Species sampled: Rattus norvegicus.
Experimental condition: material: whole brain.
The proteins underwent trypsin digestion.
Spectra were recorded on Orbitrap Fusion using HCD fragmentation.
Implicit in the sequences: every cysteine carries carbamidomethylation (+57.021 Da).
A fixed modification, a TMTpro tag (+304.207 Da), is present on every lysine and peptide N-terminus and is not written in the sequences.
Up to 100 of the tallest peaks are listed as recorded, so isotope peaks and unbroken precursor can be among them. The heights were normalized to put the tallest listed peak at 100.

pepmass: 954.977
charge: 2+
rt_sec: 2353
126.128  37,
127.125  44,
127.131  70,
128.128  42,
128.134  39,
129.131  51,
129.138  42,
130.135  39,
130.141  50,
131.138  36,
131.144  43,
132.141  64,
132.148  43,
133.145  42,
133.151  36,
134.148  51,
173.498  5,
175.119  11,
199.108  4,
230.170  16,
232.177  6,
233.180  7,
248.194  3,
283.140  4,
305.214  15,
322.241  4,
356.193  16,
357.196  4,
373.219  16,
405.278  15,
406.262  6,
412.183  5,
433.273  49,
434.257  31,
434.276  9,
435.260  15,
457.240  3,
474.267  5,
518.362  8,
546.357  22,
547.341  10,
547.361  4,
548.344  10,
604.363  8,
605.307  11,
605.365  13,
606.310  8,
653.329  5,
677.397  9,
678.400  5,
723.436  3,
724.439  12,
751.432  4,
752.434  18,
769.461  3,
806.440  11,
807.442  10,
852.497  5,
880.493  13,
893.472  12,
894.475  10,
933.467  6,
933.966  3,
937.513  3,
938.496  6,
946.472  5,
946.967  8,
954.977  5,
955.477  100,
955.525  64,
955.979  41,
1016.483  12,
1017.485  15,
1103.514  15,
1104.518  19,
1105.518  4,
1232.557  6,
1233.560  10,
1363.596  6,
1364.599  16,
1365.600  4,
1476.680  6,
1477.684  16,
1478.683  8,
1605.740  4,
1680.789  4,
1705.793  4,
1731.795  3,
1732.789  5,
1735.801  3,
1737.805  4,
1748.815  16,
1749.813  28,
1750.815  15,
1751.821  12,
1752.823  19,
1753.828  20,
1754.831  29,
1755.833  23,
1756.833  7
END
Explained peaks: 126.128 -> reporter ion | 127.125 -> reporter ion | 127.131 -> reporter ion | 128.128 -> reporter ion | 128.134 -> reporter ion | 129.131 -> reporter ion | 129.138 -> reporter ion | 130.135 -> reporter ion | 130.141 -> reporter ion | 131.138 -> reporter ion | 131.144 -> reporter ion | 132.141 -> reporter ion | 132.148 -> reporter ion | 133.145 -> reporter ion | 133.151 -> reporter ion | 134.148 -> reporter ion | 175.119 -> y1 | 283.140 -> internal PAN | 305.214 -> whole tag | 356.193 -> y3-NH3 | 357.196 -> y3-NH3 13C | 373.219 -> y3 | 405.278 -> a1 | 412.183 -> internal PANE | 433.273 -> b1 | 434.276 -> b1 13C | 457.240 -> y4-NH3 | 474.267 -> y4 | 518.362 -> a2 | 546.357 -> b2 | 547.361 -> b2 13C | 605.307 -> y5 | 606.310 -> y5 13C | 677.397 -> b3 | 678.400 -> b3 13C | 806.440 -> b4 | 807.442 -> b4 13C | 893.472 -> b5 | 894.475 -> b5 13C | 946.472 -> precursor-NH3²⁺ | 946.967 -> precursor-NH3²⁺ 13C | 954.977 -> precursor²⁺ | 1016.483 -> y9 | 1017.485 -> y9 13C | 1103.514 -> y10 | 1104.518 -> y10 13C | 1105.518 -> y10 13C2 | 1232.557 -> y11 | 1363.596 -> y12 | 1476.680 -> y13
Candidates:
- QLMESPANEMTPTR (confidence 99%)
Mods: only the fixed ones
Elemental formula: C73[13C]7H134N20[15N]2O27S2
Theoretical neutral mass: 1907.9406 Da
Backbone bonds with an ion: 9 of 13
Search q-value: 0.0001
Protein match: Cytosol aminopeptidase (Lap3, Q68FS4)
Protein positions: 201-214
Precursor neutral mass: 1907.939 Da